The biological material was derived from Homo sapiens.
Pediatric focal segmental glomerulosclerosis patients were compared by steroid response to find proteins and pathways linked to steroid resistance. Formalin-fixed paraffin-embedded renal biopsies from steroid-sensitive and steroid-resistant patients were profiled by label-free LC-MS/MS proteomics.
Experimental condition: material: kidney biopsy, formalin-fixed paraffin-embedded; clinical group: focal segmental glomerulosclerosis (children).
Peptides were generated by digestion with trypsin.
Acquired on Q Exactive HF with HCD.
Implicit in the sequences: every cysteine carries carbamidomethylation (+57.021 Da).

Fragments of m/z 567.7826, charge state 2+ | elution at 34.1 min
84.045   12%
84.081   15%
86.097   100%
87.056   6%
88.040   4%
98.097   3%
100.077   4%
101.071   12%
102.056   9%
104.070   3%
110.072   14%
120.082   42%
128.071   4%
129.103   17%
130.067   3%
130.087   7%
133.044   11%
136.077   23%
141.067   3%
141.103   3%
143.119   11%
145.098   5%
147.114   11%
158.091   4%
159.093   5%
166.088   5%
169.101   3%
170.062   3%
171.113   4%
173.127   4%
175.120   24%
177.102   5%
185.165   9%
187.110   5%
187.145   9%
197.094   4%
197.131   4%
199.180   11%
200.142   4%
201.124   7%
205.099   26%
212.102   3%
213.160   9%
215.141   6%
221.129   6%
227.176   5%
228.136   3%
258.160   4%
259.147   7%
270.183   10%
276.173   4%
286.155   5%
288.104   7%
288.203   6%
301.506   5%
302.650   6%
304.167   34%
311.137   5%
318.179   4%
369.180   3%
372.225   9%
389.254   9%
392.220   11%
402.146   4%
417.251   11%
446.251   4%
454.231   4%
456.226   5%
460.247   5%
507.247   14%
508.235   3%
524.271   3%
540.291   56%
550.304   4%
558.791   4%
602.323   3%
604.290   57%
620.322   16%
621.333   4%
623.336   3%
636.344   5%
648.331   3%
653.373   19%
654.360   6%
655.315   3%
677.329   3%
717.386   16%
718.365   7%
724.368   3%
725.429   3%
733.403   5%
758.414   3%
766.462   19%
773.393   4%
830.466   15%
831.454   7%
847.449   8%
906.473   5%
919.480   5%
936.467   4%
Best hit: [+27.9949]-VCNLIDSGTK 75%; or other 25%
Annotation: [(84.08, "imm. K-NH3"), (86.10, "imm. L/I"), (87.06, "imm. N"), (88.04, "imm. D"), (100.08, "a1"), (128.07, "b1"), (129.10, "y1-H2O"), (130.09, "y1-NH3"), (133.04, "imm. C(cam)"), (147.11, "y1"), (288.10, "b2"), (392.22, "y4"), (402.15, "b3"), (507.25, "y5"), (602.32, "y6-H2O"), (620.32, "y6"), (733.40, "y7"), (847.45, "y8")]